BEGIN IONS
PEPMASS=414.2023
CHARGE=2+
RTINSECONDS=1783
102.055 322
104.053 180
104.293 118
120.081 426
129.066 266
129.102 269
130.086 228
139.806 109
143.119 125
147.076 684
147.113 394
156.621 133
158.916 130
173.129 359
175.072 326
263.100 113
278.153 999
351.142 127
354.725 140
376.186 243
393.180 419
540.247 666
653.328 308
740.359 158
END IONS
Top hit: SSIFDMK (confident, 99%)
Mods: none | Formula: C36H58N8O12S | Monoisotopic mass: 826.3895 Da | Matched intensity: 75% | Cleavages seen: 6 of 6
Fragment matches: [(278.153, "y2"), (147.076, "a2"), (540.247, "y4"), (120.081, "imm. F"), (393.180, "y3"), (147.113, "y1"), (175.072, "b2"), (653.328, "y5"), (129.102, "y1-H2O"), (376.186, "internal IFD"), (130.086, "y1-NH3"), (104.053, "imm. M"), (740.359, "y6"), (263.100, "internal FD")]

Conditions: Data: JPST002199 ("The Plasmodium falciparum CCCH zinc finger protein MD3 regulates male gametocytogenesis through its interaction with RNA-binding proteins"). Enzyme: trypsin. Note that fragmentation was by HCD.